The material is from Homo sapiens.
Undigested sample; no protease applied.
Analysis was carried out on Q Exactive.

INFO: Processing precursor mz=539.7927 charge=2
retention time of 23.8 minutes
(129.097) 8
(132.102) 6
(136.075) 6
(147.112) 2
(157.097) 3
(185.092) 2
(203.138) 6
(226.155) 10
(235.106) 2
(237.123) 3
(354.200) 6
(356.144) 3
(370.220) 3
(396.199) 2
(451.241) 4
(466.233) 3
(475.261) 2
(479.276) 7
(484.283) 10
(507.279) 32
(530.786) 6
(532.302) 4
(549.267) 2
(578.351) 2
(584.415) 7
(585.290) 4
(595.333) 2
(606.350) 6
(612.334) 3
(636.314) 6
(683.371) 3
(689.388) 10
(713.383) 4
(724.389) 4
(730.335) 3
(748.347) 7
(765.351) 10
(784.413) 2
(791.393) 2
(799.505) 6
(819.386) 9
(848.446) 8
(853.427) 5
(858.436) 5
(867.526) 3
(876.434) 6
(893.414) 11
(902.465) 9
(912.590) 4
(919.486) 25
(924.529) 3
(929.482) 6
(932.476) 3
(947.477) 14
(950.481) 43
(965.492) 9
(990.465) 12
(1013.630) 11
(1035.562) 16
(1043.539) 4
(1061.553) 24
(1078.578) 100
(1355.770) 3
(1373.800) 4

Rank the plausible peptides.
KPEEKTYAL
Assignment confidence: 99%

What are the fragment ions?
1078.578  parent
950.481  y8
919.486  a8
947.477  b8
226.155  b2
748.347  PEEKTY internal
203.138  y2
530.786  parent-H2O(2+)
136.075  imm Y
132.102  y1
858.436  b7-H2O
853.427  y7
724.389  y6
713.383  b6
585.290  PEEKT internal
932.476  y8-H2O
466.233  b4-H2O
356.144  PEE internal
612.334  b5